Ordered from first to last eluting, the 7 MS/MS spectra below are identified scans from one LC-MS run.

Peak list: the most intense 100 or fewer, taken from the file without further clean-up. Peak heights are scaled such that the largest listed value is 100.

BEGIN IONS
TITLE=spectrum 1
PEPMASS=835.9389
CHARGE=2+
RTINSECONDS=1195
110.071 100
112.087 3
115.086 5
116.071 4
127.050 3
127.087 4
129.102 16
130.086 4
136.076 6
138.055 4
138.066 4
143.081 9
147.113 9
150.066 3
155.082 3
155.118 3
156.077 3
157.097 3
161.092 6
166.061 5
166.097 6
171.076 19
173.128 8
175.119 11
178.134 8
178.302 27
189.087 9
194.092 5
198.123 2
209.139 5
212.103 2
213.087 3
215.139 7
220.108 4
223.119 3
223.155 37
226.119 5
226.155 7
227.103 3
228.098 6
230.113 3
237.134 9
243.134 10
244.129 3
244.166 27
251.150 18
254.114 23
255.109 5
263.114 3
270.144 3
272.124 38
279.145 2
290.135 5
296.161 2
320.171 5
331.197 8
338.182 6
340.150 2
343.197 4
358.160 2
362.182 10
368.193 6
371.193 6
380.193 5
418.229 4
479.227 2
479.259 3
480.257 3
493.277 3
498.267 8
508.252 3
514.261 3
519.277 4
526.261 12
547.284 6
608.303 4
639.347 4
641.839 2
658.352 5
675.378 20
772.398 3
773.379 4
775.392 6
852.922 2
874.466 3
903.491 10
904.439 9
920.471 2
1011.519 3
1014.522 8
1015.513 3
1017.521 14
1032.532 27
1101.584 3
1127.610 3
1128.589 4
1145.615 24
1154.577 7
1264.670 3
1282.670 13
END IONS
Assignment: TSTVHIELDRTSSPK
Posterior probability: 99%
Other candidates: none
Monoisotopic mass: 1669.8635 Da
Matched intensity: 67%
Peak assignments:
m/z 110.07: imm(H)
m/z 112.09: imm(R-17)
m/z 129.10: y(1)-18
m/z 130.09: y(1)-17
m/z 147.11: y(1)
m/z 161.09: a(2)
m/z 171.08: b(2)-18
m/z 189.09: b(2)
m/z 209.14: internal VH-28
m/z 215.14: internal IE-28
m/z 223.16: internal HI-28
m/z 226.16: y(2)-18
m/z 237.13: internal VH
m/z 243.13: internal IE
m/z 244.17: y(2)
m/z 251.15: internal HI
m/z 272.12: b(3)-18
m/z 290.14: b(3)
m/z 320.17: internal TVH-18
m/z 331.20: y(3)
m/z 338.18: internal TVH
m/z 340.15: internal ELD-18
m/z 358.16: internal ELD
m/z 362.18: internal HIE-18
m/z 371.19: b(4)-18
m/z 380.19: internal HIE
m/z 418.23: y(4)
m/z 479.26: internal VHIE
m/z 493.28: internal HIEL
m/z 498.27: a(5)
m/z 508.25: b(5)-18
m/z 514.26: internal ELDR
m/z 519.28: y(5)
m/z 526.26: b(5)
m/z 639.35: b(6)
m/z 641.84: y(11)(2+)
m/z 658.35: y(6)-17
m/z 675.38: y(6)
m/z 772.40: y(7)-18
m/z 773.38: y(7)-17
m/z 903.49: y(8)
m/z 1014.52: y(9)-18
m/z 1032.53: y(9)
m/z 1127.61: y(10)-18
m/z 1128.59: y(10)-17
m/z 1145.62: y(10)
m/z 1264.67: y(11)-18
m/z 1282.67: y(11)

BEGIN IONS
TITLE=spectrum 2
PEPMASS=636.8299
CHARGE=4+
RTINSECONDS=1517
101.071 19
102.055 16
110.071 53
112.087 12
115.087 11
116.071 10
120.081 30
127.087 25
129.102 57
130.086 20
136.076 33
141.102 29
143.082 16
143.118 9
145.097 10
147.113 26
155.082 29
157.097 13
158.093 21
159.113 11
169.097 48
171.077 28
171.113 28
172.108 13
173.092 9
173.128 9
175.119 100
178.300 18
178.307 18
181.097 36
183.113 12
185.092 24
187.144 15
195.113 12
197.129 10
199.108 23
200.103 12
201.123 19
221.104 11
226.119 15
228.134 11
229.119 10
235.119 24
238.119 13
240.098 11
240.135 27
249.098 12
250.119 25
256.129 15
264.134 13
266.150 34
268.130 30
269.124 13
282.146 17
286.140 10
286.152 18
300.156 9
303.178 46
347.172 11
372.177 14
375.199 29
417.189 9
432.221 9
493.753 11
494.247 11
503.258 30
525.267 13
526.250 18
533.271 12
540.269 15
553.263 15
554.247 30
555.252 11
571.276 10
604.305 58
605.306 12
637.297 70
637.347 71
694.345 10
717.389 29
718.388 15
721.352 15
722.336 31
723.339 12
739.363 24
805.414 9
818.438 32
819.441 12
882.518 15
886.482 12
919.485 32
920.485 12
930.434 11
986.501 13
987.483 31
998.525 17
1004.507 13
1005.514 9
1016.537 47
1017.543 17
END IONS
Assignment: QAPHHPAPPAPTSPAAPTTLTAEQR
Posterior probability: 99%
Other candidates: none
Monoisotopic mass: 2543.2881 Da
Matched intensity: 49%
Species: Scylla paramamosain
Peak assignments:
m/z 101.07: a(1)
m/z 102.06: imm(E)
m/z 110.07: imm(H)
m/z 112.09: imm(R-17)
m/z 158.09: y(1)-17
m/z 172.11: a(2)
m/z 175.12: y(1)
m/z 200.10: b(2)
m/z 238.12: internal SPA-18
m/z 240.14: internal PAA
m/z 256.13: internal SPA
m/z 266.15: internal PAP
m/z 282.15: internal PTT-18
m/z 286.14: b(5)(2+)
m/z 286.15: y(2)-17
m/z 300.16: internal PTT
m/z 303.18: y(2)
m/z 372.18: internal PHH
m/z 417.19: b(4)-17
m/z 432.22: y(3)
m/z 493.75: b(10)-18(2+)
m/z 494.25: b(10)-17(2+)
m/z 503.26: y(4)
m/z 525.27: internal PTSPAA
m/z 540.27: internal PHHPA
m/z 553.26: b(5)-18
m/z 554.25: b(5)-17
m/z 555.25: b(5)-17 13C
m/z 571.28: b(5)
m/z 604.31: y(5)
m/z 605.31: y(5) 13C
m/z 717.39: y(6)
m/z 718.39: y(6) 13C
m/z 721.35: b(7)-18
m/z 722.34: b(7)-17
m/z 723.34: b(7)-17 13C
m/z 739.36: b(7)
m/z 818.44: y(7)
m/z 819.44: y(7) 13C
m/z 919.49: y(8)
m/z 920.49: y(8) 13C
m/z 986.50: b(10)-18
m/z 987.48: b(10)-17
m/z 998.53: y(9)-18
m/z 1004.51: b(10)
m/z 1005.51: b(10) 13C
m/z 1016.54: y(9)
m/z 1017.54: y(9) 13C

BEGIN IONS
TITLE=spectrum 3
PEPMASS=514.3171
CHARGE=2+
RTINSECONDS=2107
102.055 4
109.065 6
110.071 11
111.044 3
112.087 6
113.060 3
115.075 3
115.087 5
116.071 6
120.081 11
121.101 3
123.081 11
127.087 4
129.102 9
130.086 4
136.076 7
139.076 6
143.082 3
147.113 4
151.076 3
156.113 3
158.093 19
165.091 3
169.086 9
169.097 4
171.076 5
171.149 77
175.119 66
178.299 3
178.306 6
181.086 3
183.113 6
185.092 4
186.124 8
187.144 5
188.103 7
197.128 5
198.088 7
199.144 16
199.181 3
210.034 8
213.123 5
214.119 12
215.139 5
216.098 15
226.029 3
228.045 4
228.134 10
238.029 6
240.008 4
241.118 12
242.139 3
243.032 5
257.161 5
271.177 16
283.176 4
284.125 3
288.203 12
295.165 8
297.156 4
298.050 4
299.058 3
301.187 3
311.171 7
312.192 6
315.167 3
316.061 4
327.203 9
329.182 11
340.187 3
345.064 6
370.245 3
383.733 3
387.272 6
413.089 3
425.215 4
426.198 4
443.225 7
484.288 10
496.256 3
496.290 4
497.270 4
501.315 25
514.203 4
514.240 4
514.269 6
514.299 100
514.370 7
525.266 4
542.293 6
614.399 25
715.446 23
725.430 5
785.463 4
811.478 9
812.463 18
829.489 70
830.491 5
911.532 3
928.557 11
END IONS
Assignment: VVNTLNVLR
Posterior probability: 99%
Other candidates: none
Monoisotopic mass: 1026.6186 Da
Matched intensity: 56%
Species: Scylla paramamosain
Peak assignments:
m/z 112.09: imm(R-17)
m/z 158.09: y(1)-17
m/z 171.15: a(2)
m/z 175.12: y(1)
m/z 186.12: internal VN-28
m/z 187.14: internal TL-28
m/z 188.10: internal NT-28
m/z 197.13: internal TL-18
m/z 198.09: internal NT-18
m/z 199.14: b(2)
m/z 214.12: internal VN
m/z 215.14: internal TL
m/z 216.10: internal NT
m/z 228.13: internal LN
m/z 271.18: y(2)-17
m/z 288.20: y(2)
m/z 297.16: internal VNT-18
m/z 311.17: internal NTL-18
m/z 315.17: internal VNT
m/z 327.20: internal LNV
m/z 329.18: internal NTL
m/z 370.25: y(3)-17
m/z 387.27: y(3)
m/z 443.23: internal NTLN
m/z 484.29: y(4)-17
m/z 501.32: y(4)
m/z 614.40: y(5)
m/z 715.45: y(6)
m/z 811.48: y(7)-18
m/z 812.46: y(7)-17
m/z 829.49: y(7)
m/z 830.49: y(7) 13C
m/z 911.53: y(8)-17
m/z 928.56: y(8)

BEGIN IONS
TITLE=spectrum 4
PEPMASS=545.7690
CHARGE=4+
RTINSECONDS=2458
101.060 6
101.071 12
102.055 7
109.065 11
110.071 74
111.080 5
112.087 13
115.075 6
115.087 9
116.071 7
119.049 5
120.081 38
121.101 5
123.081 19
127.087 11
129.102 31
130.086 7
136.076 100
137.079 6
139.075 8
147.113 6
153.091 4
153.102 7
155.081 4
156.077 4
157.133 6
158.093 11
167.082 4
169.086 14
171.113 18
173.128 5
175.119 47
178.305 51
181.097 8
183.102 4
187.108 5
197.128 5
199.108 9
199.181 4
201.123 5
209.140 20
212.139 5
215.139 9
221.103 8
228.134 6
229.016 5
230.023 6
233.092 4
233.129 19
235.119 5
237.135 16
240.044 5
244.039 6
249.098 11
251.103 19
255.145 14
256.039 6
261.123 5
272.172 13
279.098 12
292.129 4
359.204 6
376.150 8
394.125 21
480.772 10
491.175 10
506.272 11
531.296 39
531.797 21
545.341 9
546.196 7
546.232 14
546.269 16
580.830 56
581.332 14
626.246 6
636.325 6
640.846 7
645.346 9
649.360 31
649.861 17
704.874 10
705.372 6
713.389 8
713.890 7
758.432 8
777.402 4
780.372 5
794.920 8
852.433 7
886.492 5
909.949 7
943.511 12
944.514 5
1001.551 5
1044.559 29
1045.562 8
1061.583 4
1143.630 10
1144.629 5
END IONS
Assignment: TPYDDYQHVTGQLRFSPR
Posterior probability: 99%
Other candidates: none
Monoisotopic mass: 2179.0447 Da
Matched intensity: 68%
Peak assignments:
m/z 101.07: imm(Q)
m/z 110.07: imm(H)
m/z 112.09: imm(R-17)
m/z 120.08: imm(F)
m/z 136.08: imm(Y)
m/z 137.08: imm(Y) 13C
m/z 158.09: y(1)-17
m/z 171.11: a(2)
m/z 173.13: internal VT-28
m/z 175.12: y(1)
m/z 181.10: b(2)-18
m/z 199.11: b(2)
m/z 201.12: internal VT
m/z 209.14: internal HV-28
m/z 233.13: internal PY-28
m/z 237.14: internal HV
m/z 251.10: internal YD-28
m/z 255.15: y(2)-17
m/z 261.12: internal PY
m/z 272.17: y(2)
m/z 279.10: internal YD
m/z 292.13: internal YQ
m/z 359.20: y(3)
m/z 376.15: internal PYD
m/z 394.13: internal YDD
m/z 480.77: y(8)(2+)
m/z 491.18: internal PYDD
m/z 506.27: y(4)
m/z 531.30: y(9)(2+)
m/z 531.80: y(9)(2+) 13C
m/z 580.83: y(10)(2+)
m/z 581.33: y(10)(2+) 13C
m/z 640.85: y(11)-17(2+)
m/z 645.35: y(5)-17
m/z 649.36: y(11)(2+)
m/z 649.86: y(11)(2+) 13C
m/z 704.87: y(12)-17(2+)
m/z 705.37: y(12)-17(2+) 13C
m/z 713.39: y(12)(2+)
m/z 713.89: y(12)(2+) 13C
m/z 758.43: y(6)-17
m/z 794.92: y(13)(2+)
m/z 852.43: y(14)(2+)
m/z 886.49: y(7)-17
m/z 909.95: y(15)(2+)
m/z 943.51: y(8)-17
m/z 944.51: y(8)-17 13C
m/z 1044.56: y(9)-17
m/z 1045.56: y(9)-17 13C
m/z 1061.58: y(9)
m/z 1143.63: y(10)-17
m/z 1144.63: y(10)-17 13C

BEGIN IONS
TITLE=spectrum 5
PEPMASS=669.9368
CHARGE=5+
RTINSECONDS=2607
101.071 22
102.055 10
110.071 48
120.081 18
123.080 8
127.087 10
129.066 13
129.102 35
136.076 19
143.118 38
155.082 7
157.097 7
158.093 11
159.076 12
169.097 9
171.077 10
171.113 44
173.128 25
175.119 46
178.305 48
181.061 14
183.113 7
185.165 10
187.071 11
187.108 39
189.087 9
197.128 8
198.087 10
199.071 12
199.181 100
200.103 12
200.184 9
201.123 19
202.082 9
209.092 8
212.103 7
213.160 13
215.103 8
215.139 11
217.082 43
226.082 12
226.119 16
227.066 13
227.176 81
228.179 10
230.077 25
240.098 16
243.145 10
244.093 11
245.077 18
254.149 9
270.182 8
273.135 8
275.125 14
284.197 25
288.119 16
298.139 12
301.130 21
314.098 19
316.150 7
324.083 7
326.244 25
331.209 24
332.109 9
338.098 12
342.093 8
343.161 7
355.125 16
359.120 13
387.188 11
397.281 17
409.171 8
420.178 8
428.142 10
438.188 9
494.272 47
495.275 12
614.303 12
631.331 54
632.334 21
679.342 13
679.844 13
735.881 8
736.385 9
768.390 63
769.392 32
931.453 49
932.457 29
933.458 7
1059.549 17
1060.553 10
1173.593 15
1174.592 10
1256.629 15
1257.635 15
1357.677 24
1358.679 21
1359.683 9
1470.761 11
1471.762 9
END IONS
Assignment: LLVAVTDAQQDVNDESIITM(+15.99)NKYHHYGVR
Posterior probability: 90%
Other candidates: none
Monoisotopic mass: 3344.6459 Da
Matched intensity: 56%
Peak assignments:
m/z 101.07: imm(Q)
m/z 102.06: imm(E)
m/z 110.07: imm(H)
m/z 136.08: imm(Y)
m/z 158.09: y(1)-17
m/z 175.12: y(1)
m/z 199.18: a(2)
m/z 200.18: a(2) 13C
m/z 227.18: b(2)
m/z 228.18: b(2) 13C
m/z 270.18: internal VAV
m/z 284.20: internal LVA
m/z 288.12: internal TDA
m/z 298.14: internal VTD-18
m/z 314.10: internal DES-18
m/z 316.15: internal VTD
m/z 326.24: b(3)
m/z 331.21: y(3)
m/z 332.11: internal DES
m/z 343.16: internal QDV
m/z 359.12: internal NDE
m/z 387.19: internal AVTD
m/z 397.28: b(4)
m/z 438.19: internal YHH
m/z 494.27: y(4)
m/z 495.28: y(4) 13C
m/z 614.30: y(5)-17
m/z 631.33: y(5)
m/z 632.33: y(5) 13C
m/z 768.39: y(6)
m/z 769.39: y(6) 13C
m/z 931.45: y(7)
m/z 932.46: y(7) 13C
m/z 933.46: y(7) 13C2
m/z 1059.55: y(8)
m/z 1060.55: y(8) 13C
m/z 1173.59: y(9)
m/z 1174.59: y(9) 13C
m/z 1256.63: y(10)-64
m/z 1257.64: y(10)-64 13C
m/z 1357.68: y(11)-64
m/z 1358.68: y(11)-64 13C
m/z 1359.68: y(11)-64 13C2
m/z 1470.76: y(12)-64
m/z 1471.76: y(12)-64 13C

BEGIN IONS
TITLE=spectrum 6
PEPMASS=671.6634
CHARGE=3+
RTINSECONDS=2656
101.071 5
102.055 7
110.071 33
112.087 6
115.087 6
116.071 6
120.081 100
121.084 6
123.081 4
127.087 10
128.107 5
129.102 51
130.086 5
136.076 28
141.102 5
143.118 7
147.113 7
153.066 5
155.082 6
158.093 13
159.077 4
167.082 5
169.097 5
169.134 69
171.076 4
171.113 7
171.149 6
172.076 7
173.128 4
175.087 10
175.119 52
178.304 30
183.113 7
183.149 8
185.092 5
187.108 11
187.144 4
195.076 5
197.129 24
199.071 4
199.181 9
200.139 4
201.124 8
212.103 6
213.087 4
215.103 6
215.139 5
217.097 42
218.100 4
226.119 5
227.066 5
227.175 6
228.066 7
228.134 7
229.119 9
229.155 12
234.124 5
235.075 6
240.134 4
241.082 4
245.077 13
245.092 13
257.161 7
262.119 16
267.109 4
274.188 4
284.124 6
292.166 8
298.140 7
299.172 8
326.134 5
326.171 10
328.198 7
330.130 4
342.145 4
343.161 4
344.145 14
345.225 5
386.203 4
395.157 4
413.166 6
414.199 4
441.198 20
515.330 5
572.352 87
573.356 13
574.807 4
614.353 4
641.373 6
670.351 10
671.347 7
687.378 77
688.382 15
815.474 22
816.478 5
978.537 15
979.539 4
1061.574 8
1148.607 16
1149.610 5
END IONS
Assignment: FNPVEDVSM(+15.99)YKDGGIAVR
Posterior probability: 99%
Other candidates: none
Monoisotopic mass: 2011.9673 Da
Matched intensity: 50%
Species: Scylla paramamosain
Peak assignments:
m/z 102.06: imm(E)
m/z 112.09: imm(R-17)
m/z 120.08: imm(F)
m/z 121.08: imm(F) 13C
m/z 136.08: imm(Y)
m/z 158.09: y(1)-17
m/z 175.12: y(1)
m/z 228.13: internal GGI
m/z 234.12: a(2)
m/z 245.09: b(2)-17
m/z 257.16: y(2)-17
m/z 262.12: b(2)
m/z 274.19: y(2)
m/z 299.17: internal GGIA
m/z 326.13: internal VED-18
m/z 326.17: internal PVE
m/z 328.20: y(3)-17
m/z 342.15: b(3)-17
m/z 343.16: internal DGGI
m/z 344.15: internal VED
m/z 345.23: y(3)
m/z 441.20: internal PVED
m/z 515.33: y(5)
m/z 572.35: y(6)
m/z 573.36: y(6) 13C
m/z 687.38: y(7)
m/z 688.38: y(7) 13C
m/z 815.47: y(8)
m/z 816.48: y(8) 13C
m/z 978.54: y(9)
m/z 979.54: y(9) 13C
m/z 1061.57: y(10)-64
m/z 1148.61: y(11)-64
m/z 1149.61: y(11)-64 13C

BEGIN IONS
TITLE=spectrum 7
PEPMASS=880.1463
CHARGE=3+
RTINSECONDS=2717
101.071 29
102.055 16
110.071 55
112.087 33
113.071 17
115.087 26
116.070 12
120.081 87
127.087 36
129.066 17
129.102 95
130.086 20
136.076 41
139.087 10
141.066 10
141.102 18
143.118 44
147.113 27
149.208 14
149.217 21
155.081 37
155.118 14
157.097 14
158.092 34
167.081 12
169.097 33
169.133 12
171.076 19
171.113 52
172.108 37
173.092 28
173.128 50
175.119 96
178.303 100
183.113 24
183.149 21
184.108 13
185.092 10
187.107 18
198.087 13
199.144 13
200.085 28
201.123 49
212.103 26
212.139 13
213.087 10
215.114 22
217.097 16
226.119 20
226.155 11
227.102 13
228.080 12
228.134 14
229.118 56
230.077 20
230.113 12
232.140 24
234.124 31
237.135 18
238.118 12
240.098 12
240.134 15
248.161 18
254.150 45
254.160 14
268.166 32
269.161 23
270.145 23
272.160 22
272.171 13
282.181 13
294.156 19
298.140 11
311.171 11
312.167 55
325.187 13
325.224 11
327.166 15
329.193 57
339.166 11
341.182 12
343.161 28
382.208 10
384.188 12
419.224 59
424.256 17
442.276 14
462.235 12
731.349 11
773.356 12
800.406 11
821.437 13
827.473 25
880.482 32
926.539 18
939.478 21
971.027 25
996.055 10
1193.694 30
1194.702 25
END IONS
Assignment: LDNFPGRGPSFTRPAVVGVQTLPGR
Posterior probability: 90%
Other candidates: none
Monoisotopic mass: 2637.4140 Da
Matched intensity: 30%
Peak assignments:
m/z 101.07: imm(Q)
m/z 112.09: imm(R-17)
m/z 120.08: imm(F)
m/z 158.09: y(1)-17
m/z 175.12: y(1)
m/z 201.12: a(2)
m/z 215.11: y(2)-17
m/z 229.12: b(2)
m/z 232.14: y(2)
m/z 268.17: internal PAV
m/z 312.17: y(3)-17
m/z 329.19: y(3)
m/z 343.16: b(3)
m/z 424.26: internal PAVVG
m/z 442.28: y(4)
m/z 800.41: b(7)
m/z 827.47: y(8)
m/z 926.54: y(9)
m/z 1193.69: y(12)
m/z 1194.70: y(12) 13C

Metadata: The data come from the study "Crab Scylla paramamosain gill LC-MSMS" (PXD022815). Sample species: Scylla paramamosain. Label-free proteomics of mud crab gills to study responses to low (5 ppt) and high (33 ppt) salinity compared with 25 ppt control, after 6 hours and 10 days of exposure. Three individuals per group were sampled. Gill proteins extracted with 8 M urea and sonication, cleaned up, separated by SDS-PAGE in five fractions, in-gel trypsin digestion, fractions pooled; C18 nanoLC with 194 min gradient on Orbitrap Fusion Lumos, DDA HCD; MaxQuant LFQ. Digestion of the proteins employed trypsin. The mass spectrometer used was Orbitrap Fusion Lumos, with HCD as the fragmentation method.